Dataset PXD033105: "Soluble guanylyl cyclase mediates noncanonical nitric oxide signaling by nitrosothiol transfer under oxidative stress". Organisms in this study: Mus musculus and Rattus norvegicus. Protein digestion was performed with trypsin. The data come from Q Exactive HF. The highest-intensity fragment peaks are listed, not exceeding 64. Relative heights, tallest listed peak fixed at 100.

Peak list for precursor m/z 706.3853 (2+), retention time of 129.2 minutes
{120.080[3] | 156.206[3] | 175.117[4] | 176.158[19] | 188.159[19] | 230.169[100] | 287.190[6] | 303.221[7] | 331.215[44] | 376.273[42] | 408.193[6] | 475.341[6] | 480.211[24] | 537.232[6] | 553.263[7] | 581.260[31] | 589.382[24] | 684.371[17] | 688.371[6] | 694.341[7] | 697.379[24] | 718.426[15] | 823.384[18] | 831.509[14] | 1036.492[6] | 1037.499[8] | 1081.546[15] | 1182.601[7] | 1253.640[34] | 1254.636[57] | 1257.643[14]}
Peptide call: [+229.1629]-TC[+45.9877]TIENVK[+229.1629] [confident]
Mods: a TMT 6/10/11-plex tag on the N-terminus, methylthio (MMTS) blocking on C2 and a TMT 6/10/11-plex tag on K8
Formula: C54[13C]8H108N12[15N]2O18S2
Precursor mass error: -4.0 ppm
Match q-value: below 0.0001
Protein: Glutamine--fructose-6-phosphate aminotransferase [isomerizing] 2 (Gfpt2, Q4KMC4)
Position in protein: 225-232
Neutral mass: 1410.756 Da
Stretches of unproven order: none
Matched peaks:
m/z 230.169: cleaved tag
m/z 303.221: a1
m/z 331.215: b1
m/z 376.273: y1
m/z 475.341: y2
m/z 480.211: b2
m/z 553.263: a3
m/z 581.260: b3
m/z 589.382: y3
m/z 694.341: b4
m/z 697.379: parent-H2O++
m/z 718.426: y4
m/z 823.384: b5
m/z 831.509: y5
m/z 1036.492: b7
m/z 1081.546: y7